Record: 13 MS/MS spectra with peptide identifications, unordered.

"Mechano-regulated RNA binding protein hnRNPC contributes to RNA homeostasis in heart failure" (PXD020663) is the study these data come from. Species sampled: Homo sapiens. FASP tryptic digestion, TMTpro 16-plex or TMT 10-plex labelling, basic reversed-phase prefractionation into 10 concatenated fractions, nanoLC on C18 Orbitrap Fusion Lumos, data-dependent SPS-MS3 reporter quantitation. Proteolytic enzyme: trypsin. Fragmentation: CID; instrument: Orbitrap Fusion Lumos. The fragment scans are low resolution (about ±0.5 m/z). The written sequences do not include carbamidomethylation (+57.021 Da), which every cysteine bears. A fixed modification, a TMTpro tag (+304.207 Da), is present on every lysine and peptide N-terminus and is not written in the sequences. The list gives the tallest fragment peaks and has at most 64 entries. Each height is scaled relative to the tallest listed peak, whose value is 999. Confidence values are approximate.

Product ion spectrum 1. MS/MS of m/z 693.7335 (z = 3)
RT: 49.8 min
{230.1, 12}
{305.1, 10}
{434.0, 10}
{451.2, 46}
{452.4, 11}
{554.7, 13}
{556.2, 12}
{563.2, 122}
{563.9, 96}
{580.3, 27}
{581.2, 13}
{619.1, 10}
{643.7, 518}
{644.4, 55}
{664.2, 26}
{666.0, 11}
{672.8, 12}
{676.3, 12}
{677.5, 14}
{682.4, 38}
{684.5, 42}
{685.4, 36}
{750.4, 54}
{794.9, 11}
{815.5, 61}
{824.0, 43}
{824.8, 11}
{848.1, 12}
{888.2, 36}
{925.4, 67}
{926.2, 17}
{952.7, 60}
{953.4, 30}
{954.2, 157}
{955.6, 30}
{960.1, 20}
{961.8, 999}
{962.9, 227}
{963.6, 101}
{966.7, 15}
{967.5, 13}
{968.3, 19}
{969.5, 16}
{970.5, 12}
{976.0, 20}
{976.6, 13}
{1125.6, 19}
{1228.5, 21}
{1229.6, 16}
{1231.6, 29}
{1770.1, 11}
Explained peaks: y1 +K at 451.2, y2 +E at 580.3, y4²⁺ +LK at 563.9, y6²⁺ +SD at 664.2, b6 at 954.2, b8²⁺ +LK at 750.4, y1 M+1 at 452.4, y2 M+1 at 581.2
Putative IDs:
- EGNFSDLKEK - 0.90
Mods: only the fixed ones | Formula: C74[13C]21H154N16[15N]6O28 | Matched intensity: 13% | Backbone bonds with an ion: 4 of 9 | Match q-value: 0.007 | Neutral mass: 2078.179 Da

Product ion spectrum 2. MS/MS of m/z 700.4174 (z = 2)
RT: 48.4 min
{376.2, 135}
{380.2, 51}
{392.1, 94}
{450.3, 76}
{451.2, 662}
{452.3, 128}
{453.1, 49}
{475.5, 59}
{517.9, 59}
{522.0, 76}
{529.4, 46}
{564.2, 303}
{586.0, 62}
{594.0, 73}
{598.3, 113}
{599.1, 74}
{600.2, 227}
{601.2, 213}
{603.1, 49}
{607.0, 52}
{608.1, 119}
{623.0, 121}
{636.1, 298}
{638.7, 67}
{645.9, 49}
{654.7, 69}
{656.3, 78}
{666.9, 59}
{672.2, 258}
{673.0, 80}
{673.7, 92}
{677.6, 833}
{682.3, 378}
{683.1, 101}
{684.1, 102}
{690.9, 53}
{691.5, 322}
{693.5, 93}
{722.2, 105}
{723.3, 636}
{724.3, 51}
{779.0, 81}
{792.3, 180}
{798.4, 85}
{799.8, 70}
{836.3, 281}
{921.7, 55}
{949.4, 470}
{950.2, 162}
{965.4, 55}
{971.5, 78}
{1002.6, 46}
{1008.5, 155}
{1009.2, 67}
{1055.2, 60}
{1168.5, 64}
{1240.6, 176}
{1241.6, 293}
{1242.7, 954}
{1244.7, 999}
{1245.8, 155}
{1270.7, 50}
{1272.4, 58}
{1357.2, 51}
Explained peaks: y1 +K at 451.2, y2 +I at 564.2, y3 +I at 677.6, y4 +D at 792.3, y6 +SE at 1008.5, b1 +S at 392.1, b3 +SE at 608.1, b4 +D at 723.3, b5 +I at 836.3, b6 +I at 949.4, parent-H2O²⁺ at 691.5, y1 M+1 at 452.3, b4 M+1 at 724.3, b6 M+1 at 950.2
Putative IDs:
- SSEDIIK - 0.98
Mods: only the fixed ones | Formula: C49[13C]14H108N10[15N]4O20 | Matched intensity: 39% | Backbone bonds with an ion: 5 of 6 | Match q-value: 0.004 | Neutral mass: 1398.820 Da

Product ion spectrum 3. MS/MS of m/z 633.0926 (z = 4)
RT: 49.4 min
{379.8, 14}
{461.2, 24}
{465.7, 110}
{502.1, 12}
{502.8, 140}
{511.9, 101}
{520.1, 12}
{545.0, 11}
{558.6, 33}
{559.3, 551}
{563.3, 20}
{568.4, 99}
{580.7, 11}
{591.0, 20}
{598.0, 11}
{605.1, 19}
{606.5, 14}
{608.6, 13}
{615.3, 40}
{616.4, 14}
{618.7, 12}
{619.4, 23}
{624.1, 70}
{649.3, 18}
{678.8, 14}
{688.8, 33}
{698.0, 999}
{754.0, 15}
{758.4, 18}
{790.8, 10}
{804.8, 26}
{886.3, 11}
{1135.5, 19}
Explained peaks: y9²⁺ at 698.0, y9³⁺ at 465.7, y11²⁺ +TL at 804.8, b5²⁺ at 461.2, b6²⁺ +T at 511.9, b7²⁺ +L at 568.4, y9-H2O²⁺ at 688.8
Putative IDs:
- EPQVYTLPPSREEM(+15.99)TK - 0.90
Mods: oxidation on M14 | Formula: C99[13C]14H183N23[15N]4O35S | Matched intensity: 55% | Backbone bonds with an ion: 3 of 15 | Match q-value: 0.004 | Neutral mass: 2528.341 Da

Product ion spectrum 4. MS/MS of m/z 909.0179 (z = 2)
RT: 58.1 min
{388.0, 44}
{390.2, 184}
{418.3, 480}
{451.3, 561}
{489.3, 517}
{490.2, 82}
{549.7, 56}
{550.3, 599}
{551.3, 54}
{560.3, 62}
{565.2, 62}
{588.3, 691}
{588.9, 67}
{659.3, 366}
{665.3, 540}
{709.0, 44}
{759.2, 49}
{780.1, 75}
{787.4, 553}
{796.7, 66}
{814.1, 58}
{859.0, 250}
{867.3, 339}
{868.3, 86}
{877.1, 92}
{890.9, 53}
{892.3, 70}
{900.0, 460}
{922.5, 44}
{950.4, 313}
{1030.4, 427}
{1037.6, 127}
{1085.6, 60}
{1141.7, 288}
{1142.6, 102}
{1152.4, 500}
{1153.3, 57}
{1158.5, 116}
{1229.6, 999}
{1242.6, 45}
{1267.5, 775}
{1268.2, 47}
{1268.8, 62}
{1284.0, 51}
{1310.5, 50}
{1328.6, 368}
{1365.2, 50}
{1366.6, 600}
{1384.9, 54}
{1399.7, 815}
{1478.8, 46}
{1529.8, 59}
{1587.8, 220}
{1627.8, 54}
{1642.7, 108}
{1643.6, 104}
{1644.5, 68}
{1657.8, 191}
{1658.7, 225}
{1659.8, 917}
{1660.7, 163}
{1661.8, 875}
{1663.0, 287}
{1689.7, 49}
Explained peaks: y1 +K at 451.3, y2 +V at 550.3, y3 +D at 665.3, y5 +SD at 867.3, y6 +Y at 1030.4, y7 +Q at 1158.5, y8 +A at 1229.6, y9 +V at 1328.6, y10 +A at 1399.7, b1 +I at 418.3, b2 +A at 489.3, b3 +V at 588.3, b4 +A at 659.3, b5 +Q at 787.4, b6 +Y at 950.4, b7 +S at 1037.6, b9 +DD at 1267.5, b10 +V at 1366.6, a1 at 390.2, a3 at 560.3, a6 at 922.5, parent-H2O²⁺ at 900.0, b2 M+1 at 490.2, y2 M+1 at 551.3, y5 M+1 at 868.3
Putative IDs:
- IAVAQYSDDVK - 0.99
Mods: only the fixed ones | Formula: C69[13C]14H135N15[15N]4O25 | Matched intensity: 64% | Backbone bonds with an ion: 10 of 10 | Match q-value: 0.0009 | Neutral mass: 1816.021 Da

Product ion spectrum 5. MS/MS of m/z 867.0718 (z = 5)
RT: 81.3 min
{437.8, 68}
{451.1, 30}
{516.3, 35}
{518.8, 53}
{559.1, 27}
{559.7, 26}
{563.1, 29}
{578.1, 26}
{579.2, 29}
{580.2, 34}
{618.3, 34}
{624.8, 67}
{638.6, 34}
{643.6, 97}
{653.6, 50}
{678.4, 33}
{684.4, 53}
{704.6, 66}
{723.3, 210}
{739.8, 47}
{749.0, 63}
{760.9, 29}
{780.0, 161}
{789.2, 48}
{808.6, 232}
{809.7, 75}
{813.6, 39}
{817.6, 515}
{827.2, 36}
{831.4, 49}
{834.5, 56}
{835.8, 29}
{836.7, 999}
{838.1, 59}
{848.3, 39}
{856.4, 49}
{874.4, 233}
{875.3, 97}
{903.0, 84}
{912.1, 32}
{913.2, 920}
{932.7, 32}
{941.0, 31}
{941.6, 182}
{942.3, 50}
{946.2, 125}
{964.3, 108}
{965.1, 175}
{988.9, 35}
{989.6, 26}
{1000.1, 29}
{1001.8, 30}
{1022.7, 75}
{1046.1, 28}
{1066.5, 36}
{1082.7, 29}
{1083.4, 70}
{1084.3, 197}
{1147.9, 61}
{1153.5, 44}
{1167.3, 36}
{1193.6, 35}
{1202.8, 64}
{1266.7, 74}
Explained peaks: y1 +K at 451.1, y2 +Q at 579.2, y3 +V at 678.4, y5 +PV at 874.4, y11²⁺ at 964.3, y14²⁺ +PAA at 1084.3, y17³⁺ +PGE at 817.6, y18³⁺ +G at 836.7, y20³⁺ +QA at 903.0, b3 +DVV at 618.3, b6 +MTD at 965.1, b7 +T at 1066.5, b8 +S at 1153.5, b14²⁺ at 913.2, b15²⁺ +G at 941.6, y5 M+1 at 875.3
Putative IDs:
- DVVMTDTSLTEEQAGPGEPAAPYFITKPVVQK - 0.99
Mods: only the fixed ones | Formula: C176[13C]21H315N39[15N]6O60S | Matched intensity: 57% | Backbone bonds with an ion: 13 of 31 | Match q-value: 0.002 | Neutral mass: 4330.323 Da

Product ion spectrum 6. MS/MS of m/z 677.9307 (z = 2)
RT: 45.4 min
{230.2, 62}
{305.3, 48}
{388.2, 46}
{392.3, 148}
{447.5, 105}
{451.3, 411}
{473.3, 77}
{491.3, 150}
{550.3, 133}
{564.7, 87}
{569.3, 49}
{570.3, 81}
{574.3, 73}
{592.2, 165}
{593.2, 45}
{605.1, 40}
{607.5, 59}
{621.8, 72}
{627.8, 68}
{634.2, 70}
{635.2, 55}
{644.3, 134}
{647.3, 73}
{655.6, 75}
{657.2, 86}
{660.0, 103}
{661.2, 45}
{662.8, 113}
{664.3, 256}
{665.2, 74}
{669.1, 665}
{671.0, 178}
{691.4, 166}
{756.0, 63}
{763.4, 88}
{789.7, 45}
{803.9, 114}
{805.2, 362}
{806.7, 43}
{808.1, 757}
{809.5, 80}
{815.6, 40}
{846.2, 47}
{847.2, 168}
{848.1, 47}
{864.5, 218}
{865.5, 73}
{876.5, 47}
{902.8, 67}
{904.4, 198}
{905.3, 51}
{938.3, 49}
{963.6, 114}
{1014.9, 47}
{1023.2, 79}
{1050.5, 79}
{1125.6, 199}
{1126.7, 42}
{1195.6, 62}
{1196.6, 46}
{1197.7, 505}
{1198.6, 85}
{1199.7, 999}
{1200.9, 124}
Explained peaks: y1 +K at 451.3, y2 +V at 550.3, y3 +N at 664.3, y4 +V at 763.4, y5 +T at 864.5, y6 +V at 963.6, b1 +S at 392.3, b2 +V at 491.3, b3 +T at 592.2, b4 +V at 691.4, b5 +N at 805.2, b6 +V at 904.4, y3-NH3 at 647.3, b3-H2O at 574.3, a6 at 876.5, parent-H2O²⁺ at 669.1, b3 M+1 at 593.2, y3 M+1 at 665.2, y5 M+1 at 865.5, b6 M+1 at 905.3
Putative IDs:
- SVTVNVK - 0.99
Mods: only the fixed ones | Formula: C48[13C]14H109N11[15N]4O17 | Matched intensity: 39% | Backbone bonds with an ion: 6 of 6 | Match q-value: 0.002 | Neutral mass: 1353.847 Da

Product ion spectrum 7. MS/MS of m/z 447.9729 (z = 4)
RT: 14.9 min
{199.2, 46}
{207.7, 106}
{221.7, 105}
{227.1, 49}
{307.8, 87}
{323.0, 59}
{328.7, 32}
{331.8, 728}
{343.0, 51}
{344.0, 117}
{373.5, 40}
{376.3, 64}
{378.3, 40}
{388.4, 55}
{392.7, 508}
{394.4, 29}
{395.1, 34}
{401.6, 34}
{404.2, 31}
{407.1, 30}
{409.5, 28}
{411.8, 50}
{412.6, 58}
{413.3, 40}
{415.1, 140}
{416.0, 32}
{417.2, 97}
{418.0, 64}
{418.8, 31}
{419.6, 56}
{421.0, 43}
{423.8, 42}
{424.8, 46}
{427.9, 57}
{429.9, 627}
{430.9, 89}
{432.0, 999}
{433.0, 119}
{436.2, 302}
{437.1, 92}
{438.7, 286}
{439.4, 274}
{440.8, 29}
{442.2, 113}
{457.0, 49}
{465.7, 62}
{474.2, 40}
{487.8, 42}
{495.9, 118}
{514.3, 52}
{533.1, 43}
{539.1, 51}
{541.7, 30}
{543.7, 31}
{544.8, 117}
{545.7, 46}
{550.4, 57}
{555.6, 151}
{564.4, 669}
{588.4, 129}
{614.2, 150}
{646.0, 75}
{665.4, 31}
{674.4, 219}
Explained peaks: y4 at 436.2, y6²⁺ +PE at 331.8, y10²⁺ at 588.4, y10³⁺ at 392.7, y12²⁺ +GD at 674.4, b1 +H at 442.2, b1²⁺ at 221.7, b3 +GD at 614.2, b3²⁺ at 307.8, b6²⁺ +GYR at 495.9, b7²⁺ +H at 564.4, y4 M+1 at 437.1
Putative IDs:
- HGDGYRHPESSSR - 0.98
Mods: only the fixed ones | Formula: C68[13C]7H114N24[15N]2O25 | Matched intensity: 40% | Backbone bonds with an ion: 5 of 12 | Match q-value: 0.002 | Neutral mass: 1787.862 Da

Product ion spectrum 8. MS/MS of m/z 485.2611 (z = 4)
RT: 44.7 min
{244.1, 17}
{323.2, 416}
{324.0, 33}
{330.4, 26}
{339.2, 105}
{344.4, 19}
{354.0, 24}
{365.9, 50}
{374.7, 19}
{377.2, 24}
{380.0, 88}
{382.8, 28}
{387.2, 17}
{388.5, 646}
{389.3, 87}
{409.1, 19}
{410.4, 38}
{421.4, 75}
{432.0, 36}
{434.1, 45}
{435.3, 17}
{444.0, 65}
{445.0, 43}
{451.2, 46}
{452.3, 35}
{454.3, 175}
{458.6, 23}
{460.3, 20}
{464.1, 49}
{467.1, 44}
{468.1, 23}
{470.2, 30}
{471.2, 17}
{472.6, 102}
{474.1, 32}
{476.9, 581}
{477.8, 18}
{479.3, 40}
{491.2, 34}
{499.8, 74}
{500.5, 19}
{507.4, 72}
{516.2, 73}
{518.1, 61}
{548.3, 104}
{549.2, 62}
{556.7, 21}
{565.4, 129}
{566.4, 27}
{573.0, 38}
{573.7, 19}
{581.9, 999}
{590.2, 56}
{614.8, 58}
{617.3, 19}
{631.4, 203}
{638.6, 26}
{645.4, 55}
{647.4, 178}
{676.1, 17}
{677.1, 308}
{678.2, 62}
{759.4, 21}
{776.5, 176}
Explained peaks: y1 +K at 451.2, y2 +P at 548.3, y3 +P at 645.4, y3²⁺ at 323.2, y7²⁺ at 581.9, y8²⁺ +V at 631.4, b3 +EDQ at 677.1, b3²⁺ at 339.2, b4 +V at 776.5, b8²⁺ at 647.4, b3 M+1 at 678.2
Putative IDs:
- EDQVM(+15.99)QQNPPK - 0.99
Mods: oxidation on M5 | Formula: C70[13C]14H138N18[15N]4O27S | Matched intensity: 44% | Backbone bonds with an ion: 5 of 10 | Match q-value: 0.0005 | Neutral mass: 1937.015 Da

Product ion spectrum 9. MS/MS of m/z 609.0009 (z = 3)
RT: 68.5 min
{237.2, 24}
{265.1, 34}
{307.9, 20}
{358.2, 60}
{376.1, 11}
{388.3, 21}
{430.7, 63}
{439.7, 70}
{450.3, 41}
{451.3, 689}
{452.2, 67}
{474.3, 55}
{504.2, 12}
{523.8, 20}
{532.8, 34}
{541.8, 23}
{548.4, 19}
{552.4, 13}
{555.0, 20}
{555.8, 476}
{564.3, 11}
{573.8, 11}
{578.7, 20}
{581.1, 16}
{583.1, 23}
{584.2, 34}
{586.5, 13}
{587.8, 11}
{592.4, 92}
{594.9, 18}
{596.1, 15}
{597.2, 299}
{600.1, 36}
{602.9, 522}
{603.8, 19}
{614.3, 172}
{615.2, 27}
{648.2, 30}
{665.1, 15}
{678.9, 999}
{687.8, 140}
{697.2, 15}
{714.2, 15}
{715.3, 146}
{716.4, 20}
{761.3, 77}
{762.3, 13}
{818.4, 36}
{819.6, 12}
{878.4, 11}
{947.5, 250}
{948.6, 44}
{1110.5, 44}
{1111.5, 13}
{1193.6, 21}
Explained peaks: y1 +K at 451.3, y2 +Y at 614.3, y3 +T at 715.3, y3²⁺ at 358.2, y4²⁺ +Y at 439.7, y6²⁺ +GE at 532.8, b3 +LDD at 648.2, b4 +I at 761.3, b5 +G at 818.4, b6 +E at 947.5, b6²⁺ at 474.3, b7 +Y at 1110.5, b7²⁺ at 555.8, b9²⁺ +TY at 687.8, b8-H2O at 1193.6, b9-H2O²⁺ at 678.9, y2-NH3 or b8-H2O²⁺ at 597.2, parent-H2O³⁺ at 602.9, y1 M+1 at 452.2, y2 M+1 at 615.2, y3 M+1 at 716.4, b4 M+1 at 762.3, b6 M+1 at 948.6, b7 M+1 at 1111.5
Putative IDs:
- LDDIGEYTYK - 0.99
Mods: only the fixed ones | Formula: C71[13C]14H131N13[15N]4O26 | Matched intensity: 86% | Backbone bonds with an ion: 7 of 9 | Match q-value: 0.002 | Neutral mass: 1823.981 Da

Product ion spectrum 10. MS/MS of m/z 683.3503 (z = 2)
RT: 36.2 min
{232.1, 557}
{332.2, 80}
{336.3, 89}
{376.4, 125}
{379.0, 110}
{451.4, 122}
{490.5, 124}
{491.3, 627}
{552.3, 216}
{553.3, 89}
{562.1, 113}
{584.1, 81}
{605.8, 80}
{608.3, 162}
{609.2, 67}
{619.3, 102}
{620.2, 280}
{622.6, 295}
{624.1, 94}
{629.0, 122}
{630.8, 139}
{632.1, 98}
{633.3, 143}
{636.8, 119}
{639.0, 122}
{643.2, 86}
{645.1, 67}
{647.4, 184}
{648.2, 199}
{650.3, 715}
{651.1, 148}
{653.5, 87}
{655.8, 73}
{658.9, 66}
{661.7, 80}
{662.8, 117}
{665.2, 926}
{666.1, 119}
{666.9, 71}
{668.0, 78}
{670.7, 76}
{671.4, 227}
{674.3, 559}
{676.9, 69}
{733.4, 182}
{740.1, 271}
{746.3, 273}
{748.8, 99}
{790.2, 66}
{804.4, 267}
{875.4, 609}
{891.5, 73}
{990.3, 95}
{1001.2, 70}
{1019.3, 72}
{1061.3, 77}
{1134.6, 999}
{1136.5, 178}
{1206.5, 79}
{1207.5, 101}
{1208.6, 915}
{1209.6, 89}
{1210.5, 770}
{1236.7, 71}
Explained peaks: y2 +GR at 232.1, y5 +SQD at 562.1, y6 +A at 633.3, y7 +L at 746.3, y8 +E at 875.4, b2 +AD at 491.3, b3 +E at 620.2, b4 +L at 733.4, b5 +A at 804.4, b6 +S at 891.5, b8 +QD at 1134.6, parent-H2O²⁺ at 674.3
Putative IDs:
- ADELASQDGR - 0.99
Mods: only the fixed ones | Formula: C49[13C]7H93N15[15N]2O22 | Matched intensity: 35% | Backbone bonds with an ion: 6 of 9 | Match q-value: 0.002 | Neutral mass: 1364.686 Da

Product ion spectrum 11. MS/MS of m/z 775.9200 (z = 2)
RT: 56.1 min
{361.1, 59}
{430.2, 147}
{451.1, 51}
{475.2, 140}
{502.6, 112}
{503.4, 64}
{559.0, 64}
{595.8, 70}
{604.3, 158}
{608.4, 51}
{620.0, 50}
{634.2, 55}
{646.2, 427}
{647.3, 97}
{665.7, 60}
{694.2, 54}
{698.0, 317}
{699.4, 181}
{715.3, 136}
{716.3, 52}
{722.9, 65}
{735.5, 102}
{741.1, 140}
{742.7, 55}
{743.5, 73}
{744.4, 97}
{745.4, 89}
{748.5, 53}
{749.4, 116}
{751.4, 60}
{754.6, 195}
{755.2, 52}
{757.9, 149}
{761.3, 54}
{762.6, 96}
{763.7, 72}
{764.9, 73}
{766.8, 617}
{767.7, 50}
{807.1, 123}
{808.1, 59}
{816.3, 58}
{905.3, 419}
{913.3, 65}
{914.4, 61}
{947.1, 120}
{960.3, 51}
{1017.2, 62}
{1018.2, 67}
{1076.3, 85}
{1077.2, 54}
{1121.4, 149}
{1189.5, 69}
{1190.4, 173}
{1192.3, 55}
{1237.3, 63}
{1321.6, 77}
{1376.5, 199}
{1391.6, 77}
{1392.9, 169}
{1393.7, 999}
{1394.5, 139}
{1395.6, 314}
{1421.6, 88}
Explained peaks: y4 at 430.2, y6 +SE at 646.2, y7 +D at 761.3, y10 +ESV at 1076.3, y11 +L at 1189.5, b2 +GL at 475.2, b3 +E at 604.3, b6 +SVD at 905.3, b8 +SE at 1121.4, b11 +ALA at 1376.5, parent-H2O²⁺ at 766.8, y6 M+1 at 647.3, y10 M+1 at 1077.2
Putative IDs:
- GLESVDSEALAR - 0.99
Mods: only the fixed ones | Formula: C59[13C]7H112N16[15N]2O24 | Matched intensity: 31% | Backbone bonds with an ion: 7 of 11 | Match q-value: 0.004 | Neutral mass: 1549.825 Da

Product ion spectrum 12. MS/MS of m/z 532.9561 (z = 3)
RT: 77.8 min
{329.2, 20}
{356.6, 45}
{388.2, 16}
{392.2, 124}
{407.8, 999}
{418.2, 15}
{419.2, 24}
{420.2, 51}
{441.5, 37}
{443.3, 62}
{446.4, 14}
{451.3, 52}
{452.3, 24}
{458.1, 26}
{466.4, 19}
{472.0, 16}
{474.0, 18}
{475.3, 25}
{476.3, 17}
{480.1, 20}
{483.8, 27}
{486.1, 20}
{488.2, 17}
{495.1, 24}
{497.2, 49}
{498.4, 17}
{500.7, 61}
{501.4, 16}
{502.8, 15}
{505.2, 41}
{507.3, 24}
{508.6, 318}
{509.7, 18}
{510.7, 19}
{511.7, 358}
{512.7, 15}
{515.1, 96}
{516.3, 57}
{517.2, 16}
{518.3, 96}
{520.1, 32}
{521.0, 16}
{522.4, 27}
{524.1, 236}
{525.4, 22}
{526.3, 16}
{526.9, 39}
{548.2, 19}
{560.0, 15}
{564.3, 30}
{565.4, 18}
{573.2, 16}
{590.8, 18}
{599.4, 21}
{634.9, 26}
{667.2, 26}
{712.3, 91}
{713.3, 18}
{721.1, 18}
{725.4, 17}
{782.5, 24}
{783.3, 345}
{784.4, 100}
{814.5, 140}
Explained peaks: y3 +PGR at 329.2, y4 +E at 458.1, y7 +PCV at 814.5, y7²⁺ at 407.8, y8²⁺ +A at 443.3, b2 +FF at 599.4, b3 +L at 712.3, b4 +A at 783.3, b4²⁺ at 392.2, b6-H2O²⁺ at 511.7, b3 M+1 at 713.3, b4 M+1 at 784.4
Putative IDs:
- FFLAPCVEPGR - 0.95
Mods: only the fixed ones | Formula: C68[13C]7H114N16[15N]2O18S | Matched intensity: 54% | Backbone bonds with an ion: 5 of 10 | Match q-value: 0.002 | Neutral mass: 1595.846 Da

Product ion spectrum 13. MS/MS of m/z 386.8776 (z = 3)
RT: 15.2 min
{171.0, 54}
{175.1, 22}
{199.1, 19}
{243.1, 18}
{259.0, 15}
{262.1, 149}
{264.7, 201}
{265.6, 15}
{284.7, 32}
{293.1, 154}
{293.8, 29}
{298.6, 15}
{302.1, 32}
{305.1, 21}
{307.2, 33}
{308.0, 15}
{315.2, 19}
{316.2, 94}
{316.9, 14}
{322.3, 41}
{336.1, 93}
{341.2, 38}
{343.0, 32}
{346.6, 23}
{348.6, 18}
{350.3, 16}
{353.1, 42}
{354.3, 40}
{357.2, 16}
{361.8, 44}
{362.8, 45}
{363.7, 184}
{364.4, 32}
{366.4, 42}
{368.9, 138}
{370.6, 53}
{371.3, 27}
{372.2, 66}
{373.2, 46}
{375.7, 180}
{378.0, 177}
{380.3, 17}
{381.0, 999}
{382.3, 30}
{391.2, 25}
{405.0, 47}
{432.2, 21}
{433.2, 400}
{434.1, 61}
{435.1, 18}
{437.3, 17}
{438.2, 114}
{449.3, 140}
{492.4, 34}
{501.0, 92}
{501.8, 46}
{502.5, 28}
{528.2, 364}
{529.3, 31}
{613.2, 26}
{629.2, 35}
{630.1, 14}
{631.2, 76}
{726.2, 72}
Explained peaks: y1 +R at 175.1, y2 +S at 262.1, y3 +E at 391.2, y4 +H at 528.2, y4²⁺ at 264.7, y5 +T at 629.2, y6 +P at 726.2, y6²⁺ at 363.7, b1 +Q at 433.2, b3 +PT at 631.2, b3²⁺ at 316.2, b5²⁺ +HE at 449.3, b4-H2O²⁺ at 375.7, parent-H2O³⁺ at 381.0, b1 M+1 at 434.1, y4 M+1 at 529.3, y5 M+1 at 630.1
Putative IDs:
- QPTHESR - 0.99
Mods: only the fixed ones | Formula: C42[13C]7H80N14[15N]2O16 | Matched intensity: 60% | Backbone bonds with an ion: 6 of 6 | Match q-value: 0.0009 | Neutral mass: 1157.611 Da